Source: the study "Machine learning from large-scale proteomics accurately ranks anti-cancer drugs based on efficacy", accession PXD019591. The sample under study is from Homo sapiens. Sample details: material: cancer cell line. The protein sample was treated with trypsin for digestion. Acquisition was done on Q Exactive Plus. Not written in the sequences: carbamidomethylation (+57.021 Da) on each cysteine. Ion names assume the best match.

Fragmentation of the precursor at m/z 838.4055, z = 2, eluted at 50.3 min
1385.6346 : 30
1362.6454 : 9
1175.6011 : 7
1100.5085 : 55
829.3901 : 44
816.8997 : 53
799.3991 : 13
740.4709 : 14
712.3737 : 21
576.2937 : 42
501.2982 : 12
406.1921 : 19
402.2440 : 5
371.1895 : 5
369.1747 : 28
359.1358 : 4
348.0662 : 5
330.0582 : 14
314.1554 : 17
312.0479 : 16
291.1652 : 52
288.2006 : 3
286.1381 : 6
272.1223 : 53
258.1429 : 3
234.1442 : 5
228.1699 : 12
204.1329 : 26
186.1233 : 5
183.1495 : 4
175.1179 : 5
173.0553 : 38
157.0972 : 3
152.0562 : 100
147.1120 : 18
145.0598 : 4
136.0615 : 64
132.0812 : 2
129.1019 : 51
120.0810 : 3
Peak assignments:
y1-H2O: 129.1019
y1: 147.1120
y2-H2O: 186.1233
y2: 204.1329
internal-PTS: 286.1381
y3: 291.1652
b2: 314.1554
internal-WDG: 359.1358
y4: 406.1921
y6: 576.2937
b6: 712.3737
b7: 799.3991
p-H2O^2: 829.3901
b9: 1100.5085
y13: 1362.6454
b12: 1385.6346
Best hit: [+43.0058]-NRPTSISWDGLDSGK
Chance of being right: 80%
Alternative assignments: another sequence or form (20%)